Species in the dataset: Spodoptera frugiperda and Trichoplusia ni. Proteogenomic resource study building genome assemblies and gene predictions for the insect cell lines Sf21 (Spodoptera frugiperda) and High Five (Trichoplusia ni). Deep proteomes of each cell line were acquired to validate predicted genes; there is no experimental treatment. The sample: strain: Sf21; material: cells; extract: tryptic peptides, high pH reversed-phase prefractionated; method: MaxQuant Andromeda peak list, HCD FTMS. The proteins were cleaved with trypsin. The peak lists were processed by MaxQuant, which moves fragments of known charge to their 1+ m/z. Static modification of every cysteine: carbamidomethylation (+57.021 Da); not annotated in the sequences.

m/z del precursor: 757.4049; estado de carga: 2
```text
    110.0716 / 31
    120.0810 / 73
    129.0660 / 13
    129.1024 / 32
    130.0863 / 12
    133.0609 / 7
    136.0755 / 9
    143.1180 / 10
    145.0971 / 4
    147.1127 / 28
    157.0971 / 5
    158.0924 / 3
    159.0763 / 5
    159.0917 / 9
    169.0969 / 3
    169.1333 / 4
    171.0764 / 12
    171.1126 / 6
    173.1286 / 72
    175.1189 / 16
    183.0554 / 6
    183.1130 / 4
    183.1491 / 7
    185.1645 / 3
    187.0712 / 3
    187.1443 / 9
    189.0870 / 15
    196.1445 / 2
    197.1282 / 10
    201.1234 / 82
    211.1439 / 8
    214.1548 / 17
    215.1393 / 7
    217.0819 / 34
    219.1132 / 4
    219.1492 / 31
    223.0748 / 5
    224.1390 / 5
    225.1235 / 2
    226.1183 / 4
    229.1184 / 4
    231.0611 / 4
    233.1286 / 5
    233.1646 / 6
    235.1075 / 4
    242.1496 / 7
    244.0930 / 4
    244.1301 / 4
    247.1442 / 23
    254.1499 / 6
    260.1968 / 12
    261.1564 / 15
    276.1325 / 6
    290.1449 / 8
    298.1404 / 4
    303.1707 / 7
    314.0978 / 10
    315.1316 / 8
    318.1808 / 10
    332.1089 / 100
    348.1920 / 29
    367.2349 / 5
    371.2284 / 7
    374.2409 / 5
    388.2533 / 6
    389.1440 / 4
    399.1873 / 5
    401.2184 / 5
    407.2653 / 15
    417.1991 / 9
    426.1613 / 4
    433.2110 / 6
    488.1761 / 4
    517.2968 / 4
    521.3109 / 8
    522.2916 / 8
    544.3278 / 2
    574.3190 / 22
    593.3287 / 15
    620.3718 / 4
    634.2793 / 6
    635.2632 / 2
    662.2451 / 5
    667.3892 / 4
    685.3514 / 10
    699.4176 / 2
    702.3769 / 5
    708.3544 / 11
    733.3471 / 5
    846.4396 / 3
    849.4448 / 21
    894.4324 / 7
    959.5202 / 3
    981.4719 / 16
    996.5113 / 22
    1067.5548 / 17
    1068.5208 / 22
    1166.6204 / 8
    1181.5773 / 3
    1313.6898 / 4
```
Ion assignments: y1 (147.1127); y2 (260.1968); y3 (388.2533); y4 (517.2968); y5 (574.3190); y6 (702.3769); y7 (849.4448); y8 (996.5113); y9 (1067.5548); y10 (1166.6204); y11 (1313.6898); b2 (201.1234); b3 (348.1920); y1-H2O (129.1024); y1-NH3 (130.0863); y3-NH3 (371.2284); y6-NH3 (685.3514); b2-H2O (183.1130); a2 (173.1286); int QGE (315.1316); int FVA (318.1808); Imm-F (120.0810)
Best hit: TVFVAFFQGEQLK - secure
Mass error: -1.6 ppm
Matched intensity: 41%
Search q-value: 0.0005